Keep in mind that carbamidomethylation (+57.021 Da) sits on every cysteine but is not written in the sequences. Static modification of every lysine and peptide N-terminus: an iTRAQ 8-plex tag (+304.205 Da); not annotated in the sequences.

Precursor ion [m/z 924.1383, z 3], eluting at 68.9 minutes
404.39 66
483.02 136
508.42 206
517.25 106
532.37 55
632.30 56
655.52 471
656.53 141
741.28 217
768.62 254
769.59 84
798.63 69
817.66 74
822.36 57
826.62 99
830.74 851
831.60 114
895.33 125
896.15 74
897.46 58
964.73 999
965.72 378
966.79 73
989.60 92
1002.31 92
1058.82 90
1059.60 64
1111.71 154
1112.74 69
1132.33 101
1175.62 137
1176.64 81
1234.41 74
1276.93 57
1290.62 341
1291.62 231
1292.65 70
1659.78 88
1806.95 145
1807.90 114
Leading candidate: VQFM[Oxidation]YGEDPSNAM[Oxidation]PVIFGK 99%
Mods: oxidation on M4 and oxidation on M13
Formula: C111[13C]14H192N28[15N]2O36S2
Monoisotopic mass: 2769.3967 Da
Explained intensity: 84%
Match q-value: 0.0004
Order not fixed by the main ion series: F3-M4, G6-E7, P9-A12, P14-V15, G18-K19
Annotation:
- y2, 508.42
- y3, 655.52
- y4, 768.62
- y6, 964.73
- y6(2+), 483.02
- y7, 1111.71
- y11(2+), 741.28
- b1, 404.39
- b2, 532.37
- b4, 826.62
- b5, 989.60
- b7, 1175.62
- b8, 1290.62
- b12, 1659.78
- b12(2+), 830.74
- b13, 1806.95
- b15(2+), 1002.31
- b16(2+), 1058.82
- b17(2+), 1132.33
- y3 M+1, 656.53
- y4 M+1, 769.59
- y6 M+1, 965.72
- y7 M+1, 1112.74
- b7 M+1, 1176.64
- b8 M+1, 1291.62
- b13 M+1, 1807.90

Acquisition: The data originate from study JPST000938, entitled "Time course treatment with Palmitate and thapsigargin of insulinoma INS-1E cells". Sample origin: Rattus rattus. Enzyme: trypsin. Instrument used: LTQ Orbitrap Velos. Fragmentation used: CID. Fragment masses are of low resolution, good to about 0.5 m/z.